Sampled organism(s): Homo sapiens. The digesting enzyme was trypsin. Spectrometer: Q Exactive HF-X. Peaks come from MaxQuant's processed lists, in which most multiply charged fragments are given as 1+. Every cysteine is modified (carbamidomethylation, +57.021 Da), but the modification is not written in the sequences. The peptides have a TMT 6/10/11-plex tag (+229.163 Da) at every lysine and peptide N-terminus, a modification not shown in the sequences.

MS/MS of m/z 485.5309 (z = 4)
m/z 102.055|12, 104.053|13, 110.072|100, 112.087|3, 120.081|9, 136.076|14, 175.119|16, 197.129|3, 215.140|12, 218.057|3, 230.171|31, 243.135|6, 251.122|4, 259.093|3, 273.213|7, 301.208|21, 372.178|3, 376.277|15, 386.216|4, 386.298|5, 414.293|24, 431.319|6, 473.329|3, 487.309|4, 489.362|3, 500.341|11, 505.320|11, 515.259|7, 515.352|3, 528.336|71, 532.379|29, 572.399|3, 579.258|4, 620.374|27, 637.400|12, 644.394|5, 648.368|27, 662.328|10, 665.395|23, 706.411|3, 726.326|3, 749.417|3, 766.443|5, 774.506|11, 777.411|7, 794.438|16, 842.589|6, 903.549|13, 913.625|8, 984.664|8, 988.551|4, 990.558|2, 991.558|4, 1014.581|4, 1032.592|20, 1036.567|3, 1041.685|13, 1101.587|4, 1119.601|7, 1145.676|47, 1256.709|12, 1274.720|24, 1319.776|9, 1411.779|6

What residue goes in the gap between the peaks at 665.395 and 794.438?
Observed 129.043, residue mass 129.043, matched to glutamate (E).

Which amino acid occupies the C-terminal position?
Arginine (R).

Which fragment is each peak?
175.119: y1 +R; 532.379: y2 +K; 774.506: y4 +LE; 903.549: y5 +E; 1032.592: y6 +E; 1145.676: y7 +I; 1274.720: y8 +E; 1411.779: y9 +H; 301.208: b1 +A; 414.293: b2 +L; 528.336: b3 +N; 665.395: b4 +H; 794.438: b5 +E; 1036.567: b7 +IE; 515.352: y2-NH3; 644.394: y3-NH3; 1014.581: y6-H2O; 1256.709: y8-H2O; 648.368: b4-NH3; 777.411: b5-NH3; 273.213: a1; 386.298: a2; 500.341: a3; 637.400: a4; 766.443: a5; 215.140: int EI-CO; 243.135: int EI; 259.093: int EE; 372.178: int EIE; 487.309: int EK; 102.055: imm. E; 110.072: imm. H; 112.087: imm. R-NH3; 230.171: whole tag

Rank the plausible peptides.
* ALNHEIEELEKR, probability 99%

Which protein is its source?
Structural maintenance of chromosomes protein 2 (SMC2, O95347), residues 276 to 287.

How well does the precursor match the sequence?
m/z (calc) = 485.5308; error = +0.2 ppm.

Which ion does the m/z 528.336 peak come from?
m/z 528.336, ion b3, the first 3 residues (ALN), charge 1+.

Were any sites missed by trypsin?
1, on the C-terminal side of K11.